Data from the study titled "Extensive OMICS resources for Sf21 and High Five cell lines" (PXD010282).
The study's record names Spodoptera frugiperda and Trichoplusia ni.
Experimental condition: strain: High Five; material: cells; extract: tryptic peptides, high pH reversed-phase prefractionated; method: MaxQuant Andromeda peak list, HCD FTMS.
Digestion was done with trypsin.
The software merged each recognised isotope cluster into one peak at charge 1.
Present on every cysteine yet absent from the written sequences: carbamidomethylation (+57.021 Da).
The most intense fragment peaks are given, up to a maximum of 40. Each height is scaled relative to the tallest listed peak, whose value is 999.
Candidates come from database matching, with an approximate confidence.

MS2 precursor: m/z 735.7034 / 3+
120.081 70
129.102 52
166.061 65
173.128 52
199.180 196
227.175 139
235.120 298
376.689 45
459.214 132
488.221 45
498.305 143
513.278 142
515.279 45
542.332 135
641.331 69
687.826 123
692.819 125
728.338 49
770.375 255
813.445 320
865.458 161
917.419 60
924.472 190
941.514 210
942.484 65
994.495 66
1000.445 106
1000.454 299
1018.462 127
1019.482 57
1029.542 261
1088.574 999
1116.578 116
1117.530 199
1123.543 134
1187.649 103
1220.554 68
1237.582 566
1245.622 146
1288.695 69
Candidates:
1. QRLDQEM(ox)TVFQDSLHTLK - high
Explained intensity: 55% | Backbone bonds with an ion: 9 of 17 | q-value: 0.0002 | Source protein: Prefoldin subunit 5-like (LOC113507712, A0A7E5X235) | Organism: Trichoplusia ni | Residues whose order the peaks leave open: Q1-D4, D12-L14, H15-K18
Assigned peaks: 120.081 = imm. F; 129.102 = y1-H2O; 376.689 = b6-H2O 2+; 459.214 = b7 2+; 498.305 = y4; 513.278 = b4; 641.331 = b5; 687.826 = b11-H2O 2+; 770.375 = b6; 813.445 = y7; 917.419 = b7; 924.472 = y8-NH3; 941.514 = y8; 1000.454 = b8-H2O; 1018.462 = b8; 1088.574 = y9; 1117.530 = b9; 1187.649 = y10; 1288.695 = y11